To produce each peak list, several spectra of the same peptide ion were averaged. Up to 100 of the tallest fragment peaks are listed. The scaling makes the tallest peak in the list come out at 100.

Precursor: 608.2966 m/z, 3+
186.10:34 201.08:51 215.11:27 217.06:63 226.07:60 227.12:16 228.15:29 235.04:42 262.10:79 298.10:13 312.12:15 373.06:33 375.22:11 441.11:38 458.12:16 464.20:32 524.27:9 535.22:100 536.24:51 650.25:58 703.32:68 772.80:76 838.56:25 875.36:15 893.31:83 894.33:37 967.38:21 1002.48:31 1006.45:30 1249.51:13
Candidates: {"FNQIADQIDKDAGMTR": 0.99}
Chemical formula: C76H123N23O27S
Explained intensity: 43%
Bond coverage: 9 of 15
Fragment matches: 464.20 [y4], 535.22 [y5], 650.25 [y6], 893.31 [y8], 1006.45 [y9], 1249.51 [y11], 441.11 [y12+++], 838.56 [y15++], 262.10 [b2], 875.36 [y8-H2O], 894.33 [y8 isotope]

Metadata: The sample derives from Zea mays. The peptide ions were fragmented by HCD. Low-resolution MS/MS; allow 0.5 m/z on fragment masses.